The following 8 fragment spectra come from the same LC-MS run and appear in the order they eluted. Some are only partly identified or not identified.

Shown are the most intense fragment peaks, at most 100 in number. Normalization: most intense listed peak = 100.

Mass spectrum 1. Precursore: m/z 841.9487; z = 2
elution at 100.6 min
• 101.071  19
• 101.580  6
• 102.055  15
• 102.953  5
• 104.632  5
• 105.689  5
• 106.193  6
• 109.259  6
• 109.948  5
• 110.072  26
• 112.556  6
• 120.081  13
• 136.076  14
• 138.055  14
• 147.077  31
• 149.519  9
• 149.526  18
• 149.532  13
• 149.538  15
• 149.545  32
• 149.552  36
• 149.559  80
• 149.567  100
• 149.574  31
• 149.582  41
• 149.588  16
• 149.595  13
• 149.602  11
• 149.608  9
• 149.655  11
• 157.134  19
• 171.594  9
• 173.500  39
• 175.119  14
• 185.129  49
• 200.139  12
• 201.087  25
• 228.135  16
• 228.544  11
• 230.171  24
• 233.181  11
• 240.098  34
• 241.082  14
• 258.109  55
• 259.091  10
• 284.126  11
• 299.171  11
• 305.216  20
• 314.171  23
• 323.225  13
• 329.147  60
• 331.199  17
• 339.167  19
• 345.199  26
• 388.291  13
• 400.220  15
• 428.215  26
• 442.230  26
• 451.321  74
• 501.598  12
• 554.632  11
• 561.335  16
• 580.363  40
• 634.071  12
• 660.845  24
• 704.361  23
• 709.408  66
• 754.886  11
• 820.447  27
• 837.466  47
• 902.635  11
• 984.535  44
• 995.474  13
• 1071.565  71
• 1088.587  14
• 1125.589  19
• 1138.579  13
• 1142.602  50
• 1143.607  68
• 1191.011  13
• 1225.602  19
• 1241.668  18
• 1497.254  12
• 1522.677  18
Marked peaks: {"101.071": "immonium Q", "102.055": "immonium E", "120.081": "immonium F", "157.134": "a2", "185.129": "b2", "299.171": "int QVA", "305.216": "intact tag", "314.171": "b3", "329.147": "int AEQ", "428.215": "int AEQV", "442.230": "b4", "451.321": "y1", "580.363": "y2", "709.408": "y3", "837.466": "y4", "984.535": "y5", "1071.565": "y6", "1142.602": "y7", "1143.607": "y7 isotope", "1241.668": "y8"}
Potential peptides:
- IAEQVASFQEEK(tmtpro): confident
Mods: a TMTpro tag on K12 | Precursor mass error: -1.1 ppm | Stretches of unproven order: I1-A2

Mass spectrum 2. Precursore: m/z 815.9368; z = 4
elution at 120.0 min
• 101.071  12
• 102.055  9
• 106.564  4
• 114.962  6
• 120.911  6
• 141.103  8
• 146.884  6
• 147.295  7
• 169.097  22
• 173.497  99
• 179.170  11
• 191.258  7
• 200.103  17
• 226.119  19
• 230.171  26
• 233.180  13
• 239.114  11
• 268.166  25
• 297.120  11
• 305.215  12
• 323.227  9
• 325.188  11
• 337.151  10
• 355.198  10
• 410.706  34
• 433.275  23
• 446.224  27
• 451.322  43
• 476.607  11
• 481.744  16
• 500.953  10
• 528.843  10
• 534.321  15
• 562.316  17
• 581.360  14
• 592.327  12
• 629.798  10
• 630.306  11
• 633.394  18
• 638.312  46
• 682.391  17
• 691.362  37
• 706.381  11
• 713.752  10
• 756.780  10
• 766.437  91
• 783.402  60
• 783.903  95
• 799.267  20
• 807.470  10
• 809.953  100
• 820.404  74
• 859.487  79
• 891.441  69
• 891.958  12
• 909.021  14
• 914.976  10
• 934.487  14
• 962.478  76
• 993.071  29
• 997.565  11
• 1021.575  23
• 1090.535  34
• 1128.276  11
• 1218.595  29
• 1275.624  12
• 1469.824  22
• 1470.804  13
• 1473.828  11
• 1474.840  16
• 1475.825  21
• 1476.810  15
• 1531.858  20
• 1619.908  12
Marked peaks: {"101.071": "immonium Q", "102.055": "immonium E", "141.103": "int PA-CO", "169.097": "int PA", "200.103": "int AQ", "226.119": "int GPA", "268.166": "int PAV", "305.215": "intact tag", "325.188": "int GPAV", "355.198": "int VSPA", "433.275": "b1", "451.322": "y1", "534.321": "a2", "562.316": "b2", "581.360": "y4++", "682.391": "y6++", "691.362": "b3", "766.437": "y8++", "809.953": "y9++", "820.404": "b4", "859.487": "y10++", "891.441": "b5", "909.021": "y11++", "934.487": "a6", "962.478": "b6", "993.071": "y13++", "1021.575": "y14++", "1090.535": "b7", "1218.595": "b8", "1275.624": "b9", "1531.858": "y8"}
Potential peptides:
- (tmtpro)-QEEEAAQQGPAVVSPASDYK(tmtpro)DK(tmtpro) picked at isotope +1: confident
Mods: a TMTpro tag on the N-terminus, a TMTpro tag on K20 and a TMTpro tag on K22 | Stretches of unproven order: P10-A11, P15-A16, S17-D18, Y19-D21

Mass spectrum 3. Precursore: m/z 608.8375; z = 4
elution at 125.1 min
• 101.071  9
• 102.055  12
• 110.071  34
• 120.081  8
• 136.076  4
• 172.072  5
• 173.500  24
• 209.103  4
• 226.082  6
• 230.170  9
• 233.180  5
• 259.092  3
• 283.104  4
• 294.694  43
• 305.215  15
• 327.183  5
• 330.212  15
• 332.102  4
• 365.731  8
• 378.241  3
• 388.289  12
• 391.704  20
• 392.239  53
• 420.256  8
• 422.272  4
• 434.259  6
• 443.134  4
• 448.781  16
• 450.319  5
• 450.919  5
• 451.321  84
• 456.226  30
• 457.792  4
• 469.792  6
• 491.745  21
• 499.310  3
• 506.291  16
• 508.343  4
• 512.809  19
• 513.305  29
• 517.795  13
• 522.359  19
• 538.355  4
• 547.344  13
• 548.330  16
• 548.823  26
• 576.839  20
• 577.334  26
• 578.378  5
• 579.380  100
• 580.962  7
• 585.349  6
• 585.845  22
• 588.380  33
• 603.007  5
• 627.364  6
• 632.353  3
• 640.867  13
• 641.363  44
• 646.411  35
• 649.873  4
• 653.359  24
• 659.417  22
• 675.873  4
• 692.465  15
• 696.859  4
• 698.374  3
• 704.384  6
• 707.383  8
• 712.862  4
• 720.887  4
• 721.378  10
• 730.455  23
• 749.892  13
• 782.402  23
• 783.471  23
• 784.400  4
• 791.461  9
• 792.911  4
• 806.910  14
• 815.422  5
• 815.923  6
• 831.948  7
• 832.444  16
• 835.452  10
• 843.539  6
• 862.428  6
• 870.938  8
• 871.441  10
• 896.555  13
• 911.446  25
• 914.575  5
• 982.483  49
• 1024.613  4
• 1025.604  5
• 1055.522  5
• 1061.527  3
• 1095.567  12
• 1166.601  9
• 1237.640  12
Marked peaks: {"101.071": "immonium Q", "102.055": "immonium E", "110.071": "immonium H", "172.072": "int GN", "305.215": "intact tag", "332.102": "int C(cam)GN", "392.239": "b4++", "434.259": "b1", "448.781": "b5++", "451.321": "y1", "512.809": "b6++", "522.359": "y2", "547.344": "b2", "548.330": "b7++", "576.839": "b8++", "579.380": "y3", "632.353": "b9-H2O++", "641.363": "b9++", "646.411": "b3", "692.465": "y4", "712.862": "b10-NH3++", "721.378": "b10++", "749.892": "b11++", "783.471": "b4", "806.910": "b12++", "862.428": "b13-NH3++", "870.938": "b13++", "871.441": "b13++ isotope", "896.555": "b5", "1024.613": "b6"}
Potential peptides:
- (tmtpro)-EIVHIQAGQ(deam)C(cam)GNQIGAK(tmtpro): possible
- (tmtpro)-EIVHIQ(deam)AGQC(cam)GNQIGAK(tmtpro): unlikely
- (tmtpro)-EIVHLQ(deam)AGQC(cam)GNQIGAK(tmtpro): unlikely
- (tmtpro)-EIVHIQAGQC(cam)GN(deam)QIGAK(tmtpro): unlikely

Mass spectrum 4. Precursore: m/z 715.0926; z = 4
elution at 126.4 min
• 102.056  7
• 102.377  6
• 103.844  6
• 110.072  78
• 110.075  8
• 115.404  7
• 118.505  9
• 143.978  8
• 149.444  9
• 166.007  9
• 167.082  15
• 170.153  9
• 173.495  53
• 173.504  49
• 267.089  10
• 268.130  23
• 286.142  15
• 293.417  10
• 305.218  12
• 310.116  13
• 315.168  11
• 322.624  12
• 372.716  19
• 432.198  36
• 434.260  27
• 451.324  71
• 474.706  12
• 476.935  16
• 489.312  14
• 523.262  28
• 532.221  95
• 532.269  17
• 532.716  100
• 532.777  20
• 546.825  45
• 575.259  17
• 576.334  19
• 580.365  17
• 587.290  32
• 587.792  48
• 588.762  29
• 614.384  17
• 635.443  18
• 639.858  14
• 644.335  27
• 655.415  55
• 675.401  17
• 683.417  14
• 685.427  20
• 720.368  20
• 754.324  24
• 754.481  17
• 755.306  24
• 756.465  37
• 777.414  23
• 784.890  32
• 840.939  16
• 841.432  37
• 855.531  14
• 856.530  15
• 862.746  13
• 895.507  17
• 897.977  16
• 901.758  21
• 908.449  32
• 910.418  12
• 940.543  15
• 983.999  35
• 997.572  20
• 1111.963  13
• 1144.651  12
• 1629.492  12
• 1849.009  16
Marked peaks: -
Potential peptides: no confident match

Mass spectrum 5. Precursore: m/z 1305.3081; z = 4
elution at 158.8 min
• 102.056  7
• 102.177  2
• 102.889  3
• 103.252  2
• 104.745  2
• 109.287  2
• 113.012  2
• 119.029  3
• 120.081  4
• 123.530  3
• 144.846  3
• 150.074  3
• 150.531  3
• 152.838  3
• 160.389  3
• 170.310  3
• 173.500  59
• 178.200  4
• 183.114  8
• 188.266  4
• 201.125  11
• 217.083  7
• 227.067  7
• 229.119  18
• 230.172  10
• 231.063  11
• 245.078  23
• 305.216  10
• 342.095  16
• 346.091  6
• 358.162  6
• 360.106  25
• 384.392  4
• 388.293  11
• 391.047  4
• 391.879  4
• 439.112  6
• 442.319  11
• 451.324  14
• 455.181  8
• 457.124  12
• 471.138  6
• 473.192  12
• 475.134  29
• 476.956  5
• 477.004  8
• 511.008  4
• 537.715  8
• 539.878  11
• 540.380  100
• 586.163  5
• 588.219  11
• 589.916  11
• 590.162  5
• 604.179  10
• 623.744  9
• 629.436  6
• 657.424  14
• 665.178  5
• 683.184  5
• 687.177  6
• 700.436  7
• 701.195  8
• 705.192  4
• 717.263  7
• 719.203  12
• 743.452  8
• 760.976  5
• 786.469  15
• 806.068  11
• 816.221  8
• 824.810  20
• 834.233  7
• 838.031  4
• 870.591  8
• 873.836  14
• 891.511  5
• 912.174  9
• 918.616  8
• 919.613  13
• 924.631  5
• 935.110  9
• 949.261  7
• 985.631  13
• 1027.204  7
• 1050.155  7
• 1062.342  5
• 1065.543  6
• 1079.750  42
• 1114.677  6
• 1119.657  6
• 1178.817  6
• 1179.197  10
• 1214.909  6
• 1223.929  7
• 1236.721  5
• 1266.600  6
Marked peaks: {"102.056": "immonium E", "120.081": "immonium F", "201.125": "a2", "217.083": "int DE-CO", "227.067": "int DE-H2O", "229.119": "b2", "231.063": "int DD", "245.078": "int DE", "305.216": "intact tag", "342.095": "int DED-H2O", "346.091": "int DDD", "358.162": "b3", "360.106": "int DED", "442.319": "y2++", "451.324": "y1", "455.181": "b4-H2O", "473.192": "b4", "475.134": "int DEDD", "537.715": "y6+++", "540.380": "y4++", "588.219": "b5", "589.916": "y5++", "623.744": "y8+++", "629.436": "int K(tmtpro)VP", "657.424": "y9+++", "700.436": "y10+++", "717.263": "b6", "743.452": "y11+++", "786.469": "y12+++", "806.068": "y6++", "824.810": "y13+++", "870.591": "y7++", "873.836": "y14+++", "912.174": "y15+++", "935.110": "y8++", "985.631": "y9++", "1027.204": "y18+++", "1050.155": "y10++", "1062.342": "b9", "1065.543": "y19+++", "1079.750": "y4", "1114.677": "y11++", "1178.817": "y5", "1179.197": "y12++", "1236.721": "y13++", "1266.600": "y24+++"}
Potential peptides:
- LDEDDEDDDEDDEDDEDDDDDDFDEEETEEK(tmtpro)VPVK(tmtpro)K(tmtpro): confident
Mods: a TMTpro tag on K31, a TMTpro tag on K35 and a TMTpro tag on K36 | Precursor mass error: +2.4 ppm | Stretches of unproven order: L1-D2, E10-D12, E13-D17, P33-V34

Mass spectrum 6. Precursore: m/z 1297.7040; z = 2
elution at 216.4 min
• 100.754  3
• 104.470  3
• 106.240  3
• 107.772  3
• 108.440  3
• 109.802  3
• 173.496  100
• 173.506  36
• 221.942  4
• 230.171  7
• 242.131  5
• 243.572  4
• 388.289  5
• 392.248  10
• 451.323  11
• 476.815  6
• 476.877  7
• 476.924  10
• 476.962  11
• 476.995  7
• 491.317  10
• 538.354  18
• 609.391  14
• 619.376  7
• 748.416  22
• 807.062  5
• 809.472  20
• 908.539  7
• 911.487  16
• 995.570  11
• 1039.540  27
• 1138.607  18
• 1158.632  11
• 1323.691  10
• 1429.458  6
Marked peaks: {"392.248": "b1", "451.323": "y1", "491.317": "b2", "538.354": "y2", "609.391": "y3", "619.376": "b3", "748.416": "b4", "809.472": "y5", "908.539": "y6", "911.487": "b5", "995.570": "y7", "1039.540": "b6", "1138.607": "b7", "1158.632": "y8", "1323.691": "b9"}
Potential peptides:
- (tmtpro)-SVQEYQVGQLYSVAEASK(tmtpro): confident
Mods: a TMTpro tag on the N-terminus and a TMTpro tag on K18 | Precursor mass error: +1.9 ppm | Stretches of unproven order: G8-Q9, A14-E15

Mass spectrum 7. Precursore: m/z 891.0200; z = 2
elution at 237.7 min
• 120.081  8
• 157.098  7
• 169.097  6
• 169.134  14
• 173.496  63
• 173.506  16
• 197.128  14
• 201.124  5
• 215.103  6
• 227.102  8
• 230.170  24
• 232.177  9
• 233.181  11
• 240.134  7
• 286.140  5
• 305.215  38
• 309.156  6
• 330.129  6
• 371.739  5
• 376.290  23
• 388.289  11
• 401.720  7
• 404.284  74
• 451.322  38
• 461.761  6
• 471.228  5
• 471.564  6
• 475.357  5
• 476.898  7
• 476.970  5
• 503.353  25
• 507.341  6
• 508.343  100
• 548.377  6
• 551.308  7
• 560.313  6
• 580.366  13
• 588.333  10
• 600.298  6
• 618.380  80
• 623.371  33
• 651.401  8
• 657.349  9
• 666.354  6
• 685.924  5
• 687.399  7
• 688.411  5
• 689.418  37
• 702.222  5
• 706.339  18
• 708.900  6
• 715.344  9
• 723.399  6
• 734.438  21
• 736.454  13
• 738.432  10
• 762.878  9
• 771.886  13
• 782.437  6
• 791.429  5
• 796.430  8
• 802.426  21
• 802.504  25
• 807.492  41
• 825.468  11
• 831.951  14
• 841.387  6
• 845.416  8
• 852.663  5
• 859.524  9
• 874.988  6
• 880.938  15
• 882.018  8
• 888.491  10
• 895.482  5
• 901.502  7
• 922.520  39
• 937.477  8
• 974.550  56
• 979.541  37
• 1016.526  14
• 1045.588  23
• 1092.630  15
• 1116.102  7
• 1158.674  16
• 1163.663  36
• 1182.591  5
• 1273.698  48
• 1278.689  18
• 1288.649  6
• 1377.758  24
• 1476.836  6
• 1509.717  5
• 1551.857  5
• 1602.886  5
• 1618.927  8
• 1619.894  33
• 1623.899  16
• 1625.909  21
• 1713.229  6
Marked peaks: {"215.103": "int VD", "286.140": "int VDA", "305.215": "intact tag", "376.290": "a1", "404.284": "b1", "451.322": "y1", "461.761": "y6++", "475.357": "a2", "503.353": "b2", "508.343": "y2", "618.380": "b3", "623.371": "y3", "689.418": "b4", "736.454": "y4", "802.504": "b5", "807.492": "y5", "859.524": "b6", "882.018": "precursor-H2O++", "922.520": "y6", "974.550": "b7", "979.541": "y7", "1045.588": "b8", "1092.630": "y8", "1158.674": "b9", "1163.663": "y9", "1273.698": "b10", "1278.689": "y10", "1377.758": "y11"}
Potential peptides:
- (tmtpro)-VVDALGN(deam)AIDGK(tmtpro): confident
Mods: a TMTpro tag on the N-terminus, deamidation on N7 and a TMTpro tag on K12 | Precursor mass error: +1.5 ppm | Stretches of unproven order: none

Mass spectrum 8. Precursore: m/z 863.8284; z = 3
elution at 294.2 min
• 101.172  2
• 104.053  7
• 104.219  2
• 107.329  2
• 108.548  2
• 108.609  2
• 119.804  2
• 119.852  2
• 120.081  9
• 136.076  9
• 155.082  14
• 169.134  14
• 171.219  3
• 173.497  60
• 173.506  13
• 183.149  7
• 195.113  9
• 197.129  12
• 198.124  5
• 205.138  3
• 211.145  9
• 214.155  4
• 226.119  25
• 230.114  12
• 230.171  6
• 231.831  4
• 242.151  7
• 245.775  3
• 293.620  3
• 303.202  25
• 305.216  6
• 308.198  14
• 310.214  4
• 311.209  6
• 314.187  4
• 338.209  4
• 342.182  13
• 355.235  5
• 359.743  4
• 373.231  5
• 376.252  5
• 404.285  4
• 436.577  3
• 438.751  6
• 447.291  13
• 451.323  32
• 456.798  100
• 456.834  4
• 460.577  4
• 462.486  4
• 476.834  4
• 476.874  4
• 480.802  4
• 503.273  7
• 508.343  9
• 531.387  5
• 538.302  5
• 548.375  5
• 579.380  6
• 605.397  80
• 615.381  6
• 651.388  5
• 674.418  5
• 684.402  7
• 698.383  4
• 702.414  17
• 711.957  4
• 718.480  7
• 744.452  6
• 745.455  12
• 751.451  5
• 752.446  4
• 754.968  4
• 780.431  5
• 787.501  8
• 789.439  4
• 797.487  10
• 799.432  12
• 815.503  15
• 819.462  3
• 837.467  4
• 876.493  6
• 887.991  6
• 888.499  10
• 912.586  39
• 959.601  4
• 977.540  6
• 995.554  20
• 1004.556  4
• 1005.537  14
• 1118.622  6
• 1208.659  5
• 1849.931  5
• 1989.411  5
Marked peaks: {"104.053": "immonium M", "214.155": "a2", "226.119": "int PGA", "242.151": "b2", "303.202": "y3++", "305.216": "intact tag", "308.198": "int LPP", "338.209": "b3-NH3", "355.235": "b3", "359.743": "y4++", "451.323": "y1", "456.798": "y6++", "508.343": "y2", "605.397": "y3", "718.480": "y4", "876.493": "b9-H2O", "912.586": "y6", "1208.659": "b13"}
Potential peptides:
- QILLGPNTGLSGGMPGALPPLPGK(tmtpro): probable
Mods: a TMTpro tag on K24 | Precursor mass error: -2.0 ppm | Stretches of unproven order: Q1-I2, L4-G13, M14-L18

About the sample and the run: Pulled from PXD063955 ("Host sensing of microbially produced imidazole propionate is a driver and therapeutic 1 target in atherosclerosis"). The biological source of the sample is Mus musculus. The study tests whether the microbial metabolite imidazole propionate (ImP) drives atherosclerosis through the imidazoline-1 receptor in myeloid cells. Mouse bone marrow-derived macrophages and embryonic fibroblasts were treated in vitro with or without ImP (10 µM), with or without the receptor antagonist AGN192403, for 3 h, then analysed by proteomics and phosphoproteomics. Enzymatic digestion was performed using trypsin. MS2 spectra: HCD, acquired on Orbitrap Fusion.